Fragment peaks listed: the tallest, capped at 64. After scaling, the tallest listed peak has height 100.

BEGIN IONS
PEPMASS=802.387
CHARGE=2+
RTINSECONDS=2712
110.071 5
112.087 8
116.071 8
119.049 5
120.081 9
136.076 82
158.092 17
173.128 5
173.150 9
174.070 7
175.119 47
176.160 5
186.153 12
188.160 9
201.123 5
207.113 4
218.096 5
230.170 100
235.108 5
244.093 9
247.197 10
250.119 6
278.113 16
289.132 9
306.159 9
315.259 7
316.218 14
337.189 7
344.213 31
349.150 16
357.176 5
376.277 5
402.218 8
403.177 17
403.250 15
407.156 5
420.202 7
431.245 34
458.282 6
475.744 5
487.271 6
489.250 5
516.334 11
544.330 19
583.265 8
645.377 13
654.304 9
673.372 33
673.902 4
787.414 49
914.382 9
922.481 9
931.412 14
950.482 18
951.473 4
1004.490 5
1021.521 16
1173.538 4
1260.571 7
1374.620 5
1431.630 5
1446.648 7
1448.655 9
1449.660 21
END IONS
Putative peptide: [TMT6plex]-NSLENYAYNMR [90%]
Mods: a TMT 6/10/11-plex tag on the N-terminus; Formula: C66[13C]4H107N18[15N]O22S; Calculated monoisotopic mass: 1602.7663 Da; Bond coverage: 10 of 10; Observed mass: 1602.759 Da; Order taken from the database: none
Peak annotations: 112.087 [Imm-R-NH3], 136.076 [Imm-Y], 158.092 [y1-NH3], 173.128 [internal SL-CO], 175.119 [y1], 201.123 [internal SL], 207.113 [internal YA-CO], 230.170 [intact tag], 235.108 [internal YA], 244.093 [internal EN], 250.119 [internal NY-CO], 278.113 [internal NY], 289.132 [y2-NH3], 306.159 [y2], 316.218 [a1], 344.213 [b1], 349.150 [internal NYA], 357.176 [internal LEN], 403.177 [y3-NH3], 403.250 [a2], 407.156 [internal ENY], 420.202 [y3], 431.245 [b2], 516.334 [a3], 544.330 [b3], 583.265 [y4], 645.377 [a4], 654.304 [y5], 673.372 [b4], 787.414 [b5], 914.382 [y7-NH3], 922.481 [a6], 931.412 [y7], 950.482 [b6], 1004.490 [b7-NH3], 1021.521 [b7], 1173.538 [y9], 1260.571 [y10]

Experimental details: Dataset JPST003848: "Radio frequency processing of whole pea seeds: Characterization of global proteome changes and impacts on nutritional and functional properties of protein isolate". Sample from Lathyrus oleraceus subsp. oleraceus. Sample conditions: material: seed protein isolate. The digestion used trypsin. Instrument: Q Exactive; fragmentation: HCD.